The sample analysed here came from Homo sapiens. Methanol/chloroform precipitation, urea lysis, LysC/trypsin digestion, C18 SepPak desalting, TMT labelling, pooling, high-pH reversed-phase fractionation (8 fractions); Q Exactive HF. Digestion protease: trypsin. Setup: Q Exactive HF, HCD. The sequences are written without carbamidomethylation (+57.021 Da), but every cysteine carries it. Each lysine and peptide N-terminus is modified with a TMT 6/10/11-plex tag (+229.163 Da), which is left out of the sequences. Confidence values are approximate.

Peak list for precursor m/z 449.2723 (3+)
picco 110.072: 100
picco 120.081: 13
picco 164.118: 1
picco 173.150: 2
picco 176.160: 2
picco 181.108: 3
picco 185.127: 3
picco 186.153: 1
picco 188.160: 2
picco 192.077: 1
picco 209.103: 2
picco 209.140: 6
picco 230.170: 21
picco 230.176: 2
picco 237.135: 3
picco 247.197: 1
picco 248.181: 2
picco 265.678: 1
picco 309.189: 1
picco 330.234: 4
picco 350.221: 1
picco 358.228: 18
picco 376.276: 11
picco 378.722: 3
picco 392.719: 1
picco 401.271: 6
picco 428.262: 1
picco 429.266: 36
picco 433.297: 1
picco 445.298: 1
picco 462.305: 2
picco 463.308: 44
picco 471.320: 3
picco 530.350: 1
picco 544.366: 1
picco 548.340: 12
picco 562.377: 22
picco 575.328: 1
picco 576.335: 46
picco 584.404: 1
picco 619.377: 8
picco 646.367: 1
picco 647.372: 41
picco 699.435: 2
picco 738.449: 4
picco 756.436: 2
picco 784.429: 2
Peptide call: QAFAHVSK, 99%
Elemental formula: C56[13C]8H102N14[15N]2O15 | Share of listed intensity explained: 91% | Bond coverage: 7 of 7 | From protein: m-AAA protease-interacting protein 1, mitochondrial (MAIP1, Q8WWC4) | Position in protein: 150-157 | Species: Homo sapiens | Order not shown by the fragments: none
Peaks accounted for:
| m/z | ion |
|---|---|
| 376.28 | y1 |
| 463.31 | y2 |
| 562.38 | y3 |
| 699.44 | y4 |
| 350.22 | y4²⁺ |
| 358.23 | b1 |
| 429.27 | b2 |
| 576.34 | b3 |
| 647.37 | b4 |
| 784.43 | b5 |
| 392.72 | b5²⁺ |
| 445.30 | y2-H2O |
| 544.37 | y3-H2O |
| 330.23 | a1 |
| 401.27 | a2 |
| 548.34 | a3 |
| 619.38 | a4 |
| 756.44 | a5 |
| 181.11 | int(AH-CO) |
| 209.10 | int(AH) |
| 209.14 | int(HV-CO) |
| 237.14 | int(HV) |
| 110.07 | immonium H |
| 120.08 | immonium F |
| 230.17 | intact tag |